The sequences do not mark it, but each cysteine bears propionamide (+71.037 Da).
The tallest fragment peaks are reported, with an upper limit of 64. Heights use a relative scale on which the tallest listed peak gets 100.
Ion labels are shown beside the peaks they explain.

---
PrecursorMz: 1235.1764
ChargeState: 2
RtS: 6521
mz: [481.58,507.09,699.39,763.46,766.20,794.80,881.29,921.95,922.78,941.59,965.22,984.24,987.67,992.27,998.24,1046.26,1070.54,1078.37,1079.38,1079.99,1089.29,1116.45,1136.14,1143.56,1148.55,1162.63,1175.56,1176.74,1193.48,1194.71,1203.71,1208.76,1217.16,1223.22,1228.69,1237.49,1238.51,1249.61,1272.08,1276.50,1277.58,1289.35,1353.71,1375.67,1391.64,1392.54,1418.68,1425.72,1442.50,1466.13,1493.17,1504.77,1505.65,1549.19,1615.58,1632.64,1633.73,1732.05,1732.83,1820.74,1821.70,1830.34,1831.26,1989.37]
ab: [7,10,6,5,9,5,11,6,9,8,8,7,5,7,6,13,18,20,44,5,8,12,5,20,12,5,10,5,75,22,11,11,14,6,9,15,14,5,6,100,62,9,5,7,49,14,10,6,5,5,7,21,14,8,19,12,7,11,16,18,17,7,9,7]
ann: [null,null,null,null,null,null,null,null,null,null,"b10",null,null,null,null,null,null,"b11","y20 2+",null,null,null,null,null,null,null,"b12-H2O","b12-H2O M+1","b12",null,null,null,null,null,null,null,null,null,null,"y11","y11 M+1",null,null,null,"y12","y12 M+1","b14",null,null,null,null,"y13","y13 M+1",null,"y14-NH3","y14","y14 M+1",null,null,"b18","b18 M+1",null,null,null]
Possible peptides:
1. ALKPAGTVVQLDPQESADFLLEK, probability 0.90
Mods: none
Calculated monoisotopic mass: 2468.3163 Da
Share of listed intensity explained: 55%
Backbone bonds with an ion: 7 of 22
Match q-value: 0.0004
Neutral mass: 2468.338 Da
Residues the ladder does not order: A1-K3, P4-V9, P13-Q14, E15-D18, F19-K23

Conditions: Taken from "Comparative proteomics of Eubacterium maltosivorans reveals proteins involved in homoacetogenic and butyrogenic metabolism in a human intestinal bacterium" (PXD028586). In terms of species, the sample is from Eubacterium maltosivorans. Experimental condition: material: cells; time: late exponential phase. Proteins were proteolysed with trypsin. Precursors were fragmented using CID; instrument: LTQ Orbitrap. The fragment scans are low resolution (about ±0.5 m/z).